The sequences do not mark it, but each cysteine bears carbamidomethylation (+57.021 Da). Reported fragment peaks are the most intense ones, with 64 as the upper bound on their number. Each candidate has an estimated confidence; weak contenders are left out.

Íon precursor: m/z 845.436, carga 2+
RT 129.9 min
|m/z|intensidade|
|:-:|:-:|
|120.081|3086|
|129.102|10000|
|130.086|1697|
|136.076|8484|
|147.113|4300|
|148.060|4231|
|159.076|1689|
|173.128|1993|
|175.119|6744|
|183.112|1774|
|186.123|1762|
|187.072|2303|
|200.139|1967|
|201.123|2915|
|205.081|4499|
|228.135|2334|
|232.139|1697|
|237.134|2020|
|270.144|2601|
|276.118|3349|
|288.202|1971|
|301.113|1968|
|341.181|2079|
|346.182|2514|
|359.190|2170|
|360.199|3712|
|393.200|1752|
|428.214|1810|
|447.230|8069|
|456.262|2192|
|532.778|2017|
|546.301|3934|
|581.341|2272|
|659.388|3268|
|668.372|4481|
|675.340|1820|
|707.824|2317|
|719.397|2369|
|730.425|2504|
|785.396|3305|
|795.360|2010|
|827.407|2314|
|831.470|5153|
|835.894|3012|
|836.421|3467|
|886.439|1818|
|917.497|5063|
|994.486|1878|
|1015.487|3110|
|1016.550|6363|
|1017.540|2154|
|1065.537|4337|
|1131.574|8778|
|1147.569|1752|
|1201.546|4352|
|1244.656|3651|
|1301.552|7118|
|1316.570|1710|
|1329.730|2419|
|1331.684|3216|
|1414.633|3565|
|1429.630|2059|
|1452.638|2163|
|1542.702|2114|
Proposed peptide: LSSASLDGQTALVTGGGR (90%)
PTMs: none | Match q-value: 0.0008
What each peak is: 175.12: y1 | 232.14: y2 | 346.18: y4 | 447.23: y5 | 546.30: y6 | 659.39: y7 | 730.43: y8 | 831.47: y9 | 1016.55: y11 | 1131.57: y12 | 1244.66: y13 | 1331.68: y14 | 201.12: b2 | 359.19: b4 | 183.11: b2-18 | 270.14: b3-18 | 341.18: b4-18 | 428.21: b5-18 | 173.13: a2 | 836.42: p-18(2+) | 301.11: int. DGQ

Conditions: Experimental condition: organism: Synechococcus; treatment: cyanophage infection. The protein sample was treated with trypsin for digestion. Measured on Q Exactive (HCD).